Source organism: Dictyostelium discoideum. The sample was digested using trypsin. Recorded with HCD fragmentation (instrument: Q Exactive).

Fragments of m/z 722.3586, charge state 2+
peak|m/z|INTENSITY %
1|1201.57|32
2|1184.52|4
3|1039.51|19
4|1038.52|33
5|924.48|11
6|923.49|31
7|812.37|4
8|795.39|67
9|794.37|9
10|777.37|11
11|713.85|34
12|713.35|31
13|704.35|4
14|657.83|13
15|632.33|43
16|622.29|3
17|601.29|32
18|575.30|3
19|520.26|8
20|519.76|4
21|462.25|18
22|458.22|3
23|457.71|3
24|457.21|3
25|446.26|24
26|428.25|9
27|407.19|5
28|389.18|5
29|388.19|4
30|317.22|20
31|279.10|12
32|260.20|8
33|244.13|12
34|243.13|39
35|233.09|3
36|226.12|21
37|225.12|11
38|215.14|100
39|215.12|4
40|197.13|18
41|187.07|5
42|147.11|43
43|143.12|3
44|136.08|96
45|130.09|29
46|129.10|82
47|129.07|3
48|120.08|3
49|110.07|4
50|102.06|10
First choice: ELYDKYGEEGLK [99%]
PTMs: none | Elemental formula: C65H98N14O23 | Monoisotopic mass: 1442.6929 Da | Intensity explained: 88% | Bonds covered: 11 of 11 | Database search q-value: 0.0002 | Protein match: Heat shock protein (ddj1, Q54VQ1) | Organism: Dictyostelium discoideum | Order not fixed by the main ion series: none
Ions assigned: y1 at 147.11, y2 at 260.20, y3 at 317.22, y4 at 446.26, y5 at 575.30, y6 at 632.33, y7 at 795.39, y8 at 923.49, y8(2+) at 462.25, y9 at 1038.52, y9(2+) at 519.76, y10 at 1201.57, y10(2+) at 601.29, y11(2+) at 657.83, b2 at 243.13, b10 at 1184.52, y1-18 at 129.10, y1-17 at 130.09, y4-18 at 428.25, y7-18 at 777.37, b2-18 at 225.12, b3-18 at 388.19, b6-18 at 794.37, a1 at 102.06, a2 at 215.14, p-18(2+) at 713.35, p-17(2+) at 713.85, int. GE at 187.07, int. DK at 244.13, int. YD at 279.10, int. YDK at 407.19, imm Y at 136.08